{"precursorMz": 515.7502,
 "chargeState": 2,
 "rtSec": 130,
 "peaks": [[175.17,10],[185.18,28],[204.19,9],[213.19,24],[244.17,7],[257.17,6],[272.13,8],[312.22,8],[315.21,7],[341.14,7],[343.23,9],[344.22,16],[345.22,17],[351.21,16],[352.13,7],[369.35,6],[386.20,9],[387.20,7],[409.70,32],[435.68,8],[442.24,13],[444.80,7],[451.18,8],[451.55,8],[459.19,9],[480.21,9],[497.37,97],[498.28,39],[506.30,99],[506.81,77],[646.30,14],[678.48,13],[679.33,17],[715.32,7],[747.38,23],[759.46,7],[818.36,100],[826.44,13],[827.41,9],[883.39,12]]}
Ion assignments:
646.30	y(5)
747.38	y(6) +T
818.36	y(7) +A
409.70	y(7)^2+
459.19	y(8)^2+ +V
213.19	b(2) +LV
244.17	y(2)-H2O
185.18	a(2)
506.30	prec-H2O^2+
First choice: LVATSC(cam)HDK
Probability: 99%
Formula: C42H71N13O15S
Theoretical neutral mass: 1029.4913 Da
Bonds covered: 4 of 8
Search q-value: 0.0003
Source protein: acetylornithine transaminase (AB1Y20_000970, A0AB34K9J0)
Location: 125-133
Taxon: Prymnesium parvum
Residues the ladder does not order: S5-K9

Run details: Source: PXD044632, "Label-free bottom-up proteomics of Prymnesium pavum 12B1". The sample was sourced from Prymnesium parvum. Sample conditions: strain: 12B1; material: lyophilized cell pellet; extract: tryptic peptides (urea/SDS lysate). Digested with trypsin. The mass spectrometer used was Orbitrap Fusion, with CID as the fragmentation method. Low-resolution MS/MS; allow 0.5 m/z on fragment masses.